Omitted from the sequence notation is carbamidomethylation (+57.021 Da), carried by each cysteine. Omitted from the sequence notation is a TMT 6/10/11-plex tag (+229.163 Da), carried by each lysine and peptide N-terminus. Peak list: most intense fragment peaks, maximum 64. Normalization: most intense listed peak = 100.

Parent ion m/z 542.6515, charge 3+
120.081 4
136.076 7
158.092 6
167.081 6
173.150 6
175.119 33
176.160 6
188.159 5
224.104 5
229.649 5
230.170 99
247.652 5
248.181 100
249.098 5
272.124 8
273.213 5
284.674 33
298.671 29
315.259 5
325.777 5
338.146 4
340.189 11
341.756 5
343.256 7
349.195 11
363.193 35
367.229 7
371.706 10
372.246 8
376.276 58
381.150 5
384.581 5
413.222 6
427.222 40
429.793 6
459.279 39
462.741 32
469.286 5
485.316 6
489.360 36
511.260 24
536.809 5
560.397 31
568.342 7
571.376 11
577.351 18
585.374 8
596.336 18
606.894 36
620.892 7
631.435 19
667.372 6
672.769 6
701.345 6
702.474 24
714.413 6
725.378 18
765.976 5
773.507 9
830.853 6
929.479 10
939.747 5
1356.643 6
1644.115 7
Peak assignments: 376.276 = y1 +K | 489.360 = y2 +L | 560.397 = y3 +A | 631.435 = y4 +A | 702.474 = y5 +A | 773.507 = y6 +A | 372.246 = b2 +AA | 459.279 = b3 +S | 596.336 = b4 +H | 298.671 = b4++ | 725.378 = b5 +E | 363.193 = b5++ | 427.222 = b6++ +Q | 462.741 = b7++ +A | 273.213 = a1 | 568.342 = a4 | 230.170 = intact tag
Best candidate: AASHEQAAAALK - very strong, 99%
Mass error: +1.5 ppm | Bond coverage: 10 of 11 | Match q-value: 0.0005 | Source protein: Disks large homolog 1 (DLG1, Q12959) | Location: 522-533 | Residues whose order the peaks leave open: A1-A2

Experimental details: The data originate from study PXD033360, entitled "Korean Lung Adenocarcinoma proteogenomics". The sample analysed here came from Homo sapiens. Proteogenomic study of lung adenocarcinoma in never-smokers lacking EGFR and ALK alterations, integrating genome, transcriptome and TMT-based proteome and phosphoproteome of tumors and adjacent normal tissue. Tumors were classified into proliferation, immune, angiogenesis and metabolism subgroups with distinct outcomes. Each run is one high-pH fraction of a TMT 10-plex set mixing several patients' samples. Conditions of this sample: material: lung tissue; clinical group: never-smoker lung adenocarcinoma without EGFR or ALK alteration; extract: tryptic peptides, high-pH reversed-phase fraction, global proteome; fraction: 12. Protease for the digest: trypsin. Spectra were recorded on Q Exactive using HCD fragmentation.